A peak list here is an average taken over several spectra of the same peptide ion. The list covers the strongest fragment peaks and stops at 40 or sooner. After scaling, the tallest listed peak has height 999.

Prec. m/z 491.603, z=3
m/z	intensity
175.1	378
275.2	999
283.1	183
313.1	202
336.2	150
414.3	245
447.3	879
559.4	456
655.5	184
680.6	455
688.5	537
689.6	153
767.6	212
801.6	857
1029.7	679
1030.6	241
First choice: LDSQDLLQIGDKK, confident
Theoretical neutral mass: 1471.7882 Da; Order taken from the database: D2-Q4, Q8-I9, G10-D11
Assigned peaks:
y2 275.2
y4 447.3
y6 688.5
y7 801.6
y9 1029.7
y12++ 680.6
b5 559.4
y6 13C 689.6
y9 13C 1030.6

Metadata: Source organism: Zea mays. Fragmentation mode: HCD. Fragments were measured at unit resolution, so match them within 0.5 m/z.